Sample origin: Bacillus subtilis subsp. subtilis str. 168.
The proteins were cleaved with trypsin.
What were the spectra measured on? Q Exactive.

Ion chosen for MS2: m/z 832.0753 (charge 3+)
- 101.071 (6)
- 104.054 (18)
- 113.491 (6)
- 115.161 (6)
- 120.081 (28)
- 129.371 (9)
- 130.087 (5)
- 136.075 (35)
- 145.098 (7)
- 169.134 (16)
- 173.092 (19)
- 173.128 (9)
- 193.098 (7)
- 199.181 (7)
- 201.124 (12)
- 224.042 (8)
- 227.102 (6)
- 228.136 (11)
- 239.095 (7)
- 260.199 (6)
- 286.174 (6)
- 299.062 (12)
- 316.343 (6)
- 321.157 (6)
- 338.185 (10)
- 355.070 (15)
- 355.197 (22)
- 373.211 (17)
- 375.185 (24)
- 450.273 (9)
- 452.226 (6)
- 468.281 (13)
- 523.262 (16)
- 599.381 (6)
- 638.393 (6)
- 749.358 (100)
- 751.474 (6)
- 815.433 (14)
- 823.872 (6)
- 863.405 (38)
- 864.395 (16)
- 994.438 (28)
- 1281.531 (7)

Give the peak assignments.
338.185	y2 +YR
452.226	y3 +N
523.262	y4 +A
749.358	y6 +PE
375.185	y6^2+
863.405	y7 +N
994.438	y8 +M
1281.531	y11 +ADT
173.092	b2 +TA
286.174	b3 +I
373.211	b4 +S
599.381	b6 +LL
321.157	y2-NH3
355.197	b4-H2O
468.281	b5-H2O
638.393	b7-H2O
751.474	b8-H2O
145.098	a2
173.128	int(IS-CO)
201.124	int(IS)
227.102	int(PE)
104.054	imm M
136.075	imm Y

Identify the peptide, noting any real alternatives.
TAISLLGLLDSEADTMNPEANYR (99%)

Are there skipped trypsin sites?
It has none.

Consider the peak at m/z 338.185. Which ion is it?
At m/z 338.185 the ion is y2, which denotes the last 2 residues (YR), charge 1+.

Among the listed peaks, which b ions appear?
b2, b3, b4 and b6.